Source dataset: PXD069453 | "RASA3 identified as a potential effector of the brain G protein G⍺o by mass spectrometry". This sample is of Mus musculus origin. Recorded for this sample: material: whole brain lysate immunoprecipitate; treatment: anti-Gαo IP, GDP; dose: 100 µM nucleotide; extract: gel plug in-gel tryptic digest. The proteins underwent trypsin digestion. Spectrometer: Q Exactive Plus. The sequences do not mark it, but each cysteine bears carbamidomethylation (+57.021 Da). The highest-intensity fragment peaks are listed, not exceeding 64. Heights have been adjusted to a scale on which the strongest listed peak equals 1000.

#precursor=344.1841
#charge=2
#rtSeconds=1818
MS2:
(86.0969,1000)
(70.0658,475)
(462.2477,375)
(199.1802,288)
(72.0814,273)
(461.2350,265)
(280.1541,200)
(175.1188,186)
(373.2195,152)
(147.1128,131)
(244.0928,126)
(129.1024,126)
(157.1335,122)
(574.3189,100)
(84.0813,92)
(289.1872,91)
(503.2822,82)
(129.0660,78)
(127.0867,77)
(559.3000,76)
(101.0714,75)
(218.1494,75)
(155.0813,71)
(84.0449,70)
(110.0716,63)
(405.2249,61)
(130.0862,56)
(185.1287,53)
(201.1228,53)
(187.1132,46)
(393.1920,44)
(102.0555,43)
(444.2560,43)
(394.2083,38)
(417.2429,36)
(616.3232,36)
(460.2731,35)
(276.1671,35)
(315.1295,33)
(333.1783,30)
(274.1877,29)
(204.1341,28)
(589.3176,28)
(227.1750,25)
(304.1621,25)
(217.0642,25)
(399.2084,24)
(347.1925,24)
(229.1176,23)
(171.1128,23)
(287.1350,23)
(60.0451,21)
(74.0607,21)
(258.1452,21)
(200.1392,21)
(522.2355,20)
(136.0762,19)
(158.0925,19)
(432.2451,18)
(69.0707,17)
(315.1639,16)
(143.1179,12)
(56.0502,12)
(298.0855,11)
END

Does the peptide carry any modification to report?
Nope.

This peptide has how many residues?
Peptide length = 7 residues.

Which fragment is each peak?
- 175.1188: y1
- 274.1877: y2
- 405.2249: y3
- 462.2477: y4
- 559.3000: y5
- 280.1541: y5++
- 616.3232: y6
- 129.0660: b2
- 158.0925: y1-NH3
- 101.0714: a2
- 70.0658: P immonium
- 72.0814: V immonium

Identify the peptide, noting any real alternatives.
  AGPGMVR | 99%

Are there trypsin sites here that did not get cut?
No, none.

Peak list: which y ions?
y1, y2, y3, y4, y5 and y6.

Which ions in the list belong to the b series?
b2.

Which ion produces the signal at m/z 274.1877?
m/z 274.1877 is due to y2, that is, the last 2 residues (VR), charge 1+.